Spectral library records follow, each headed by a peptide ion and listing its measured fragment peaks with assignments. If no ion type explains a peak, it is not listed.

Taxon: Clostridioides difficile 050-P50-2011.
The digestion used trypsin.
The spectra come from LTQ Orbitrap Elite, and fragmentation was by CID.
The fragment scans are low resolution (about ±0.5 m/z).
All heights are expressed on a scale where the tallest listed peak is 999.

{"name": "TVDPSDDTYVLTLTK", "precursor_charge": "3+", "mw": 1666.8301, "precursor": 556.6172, "peak_list": [[173.09, 126, "a2"], [201.15, 153, "b2"], [248.19, 54, "y2"], [316.17, 139, "b3"], [337.82, 152, "y6++"], [361.21, 133, "y3"], [416.32, 180, "b8++"], [419.41, 290, "y7++"], [462.33, 648, "y4"], [463.33, 77, "y4 13C"], [488.66, 314, "b9-H2O++"], [497.66, 142, "b9++"], [547.20, 352, "b10++"], [575.39, 988, "y5"], [576.40, 210, "y5 13C"], [604.01, 280, "b11++"], [654.30, 117, "b12++"], [656.58, 64, "y6-H2O"], [667.86, 127, "y12-H2O++"], [674.48, 852, "y6"], [675.58, 394, "y6 13C"], [701.85, 213, "b13-H2O++"], [725.56, 999, "y13-H2O++"], [730.24, 127, "b7"], [734.60, 969, "y13++"], [761.56, 255, "b14++"], [831.38, 508, "b8"], [832.48, 129, "b8 13C"], [837.60, 263, "y7"], [838.69, 70, "y7 13C"], [994.41, 529, "b9"], [995.42, 153, "b9 13C"], [1093.57, 184, "b10"], [1094.51, 96, "b10 13C"]]}
Match confidence: 99%

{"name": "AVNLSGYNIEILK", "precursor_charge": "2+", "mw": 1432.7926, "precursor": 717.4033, "peak_list": [[260.20, 85, "y2"], [285.19, 118, "b3"], [373.39, 57, "y3"], [468.37, 146, "b5-NH3"], [485.23, 181, "b5"], [502.45, 166, "y4"], [503.38, 55, "y4 13C"], [615.60, 67, "y5"], [623.56, 231, "y11-H2O++"], [688.38, 128, "b7-NH3"], [705.41, 148, "b7"], [729.60, 178, "y6"], [730.57, 59, "y6 13C"], [819.63, 53, "b8"], [892.64, 267, "y7"], [893.68, 60, "y7 13C"], [932.60, 157, "b9"], [933.68, 55, "b9 13C"], [949.63, 781, "y8"], [950.69, 371, "y8 13C"], [1036.65, 999, "y9"], [1037.70, 424, "y9 13C"], [1061.58, 78, "b10"], [1149.70, 124, "y10"], [1150.83, 74, "y10 13C"], [1174.65, 70, "b11"], [1263.85, 144, "y11"], [1270.84, 53, "b12-NH3"], [1287.80, 90, "b12"], [1288.79, 61, "b12 13C"]]}
Match confidence: 99%

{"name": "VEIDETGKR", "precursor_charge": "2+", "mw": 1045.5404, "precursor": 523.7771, "peak_list": [[201.09, 177, "a2"], [229.09, 352, "b2"], [353.27, 90, "y6++"], [360.27, 63, "y3"], [409.81, 999, "y7++"], [457.15, 88, "b4"], [461.37, 170, "y4"], [462.38, 41, "y4 13C"], [465.46, 184, "y8-H2O++"], [474.50, 368, "y8++"], [515.00, 576, "precursor-H2O++"], [590.39, 263, "y5"], [591.37, 93, "y5 13C"], [705.41, 547, "y6"], [706.49, 153, "y6 13C"], [818.49, 708, "y7"], [819.53, 339, "y7 13C"], [872.44, 32, "b8"]]}
Match confidence: 99%